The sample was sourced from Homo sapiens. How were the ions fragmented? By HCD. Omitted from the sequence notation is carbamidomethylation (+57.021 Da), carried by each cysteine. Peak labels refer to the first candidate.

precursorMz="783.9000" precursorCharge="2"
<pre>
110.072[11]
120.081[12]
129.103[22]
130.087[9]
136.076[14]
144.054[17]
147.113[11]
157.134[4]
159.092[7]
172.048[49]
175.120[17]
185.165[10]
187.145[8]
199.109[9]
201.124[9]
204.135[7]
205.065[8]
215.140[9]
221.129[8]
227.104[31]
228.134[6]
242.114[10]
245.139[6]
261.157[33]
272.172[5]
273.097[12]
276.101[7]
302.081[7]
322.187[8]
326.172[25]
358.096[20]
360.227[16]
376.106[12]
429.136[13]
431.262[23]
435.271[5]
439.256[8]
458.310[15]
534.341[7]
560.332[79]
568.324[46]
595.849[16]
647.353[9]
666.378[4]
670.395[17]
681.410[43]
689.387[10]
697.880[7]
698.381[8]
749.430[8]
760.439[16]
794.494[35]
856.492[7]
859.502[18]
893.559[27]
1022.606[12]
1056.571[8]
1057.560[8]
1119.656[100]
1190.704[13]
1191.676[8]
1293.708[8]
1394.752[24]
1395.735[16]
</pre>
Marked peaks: 147.113: y1 +K, 204.135: y2 +G, 261.157: y3 +G, 360.227: y4 +V, 431.262: y5 +A, 568.324: y6 +H, 681.410: y7 +L, 794.494: y8 +I, 893.559: y9 +V, 1022.606: y10 +E, 1119.656: y11 +P, 560.332: y11^2+, 1190.704: y12 +A, 595.849: y12^2+, 129.103: y1-H2O, 130.087: y1-NH3, 199.109: internal-PE-CO, 227.104: internal-PE, 228.134: internal-AVG, 322.187: internal-LHA, 326.172: internal-PEV, 435.271: internal-ILHA, 439.256: internal-PEVI, 110.072: immonium H
Candidate: DTCAPEVILHAVGGK, 90%
Mods: only the fixed ones; Molecular formula: C67H111N19O22S; Precursor error: -1.1 ppm; Protein: 3'(2'),5'-bisphosphate nucleotidase 1 (BPNT1, O95861); Protein's organism: Homo sapiens; Order not fixed by the main ion series: D1-C3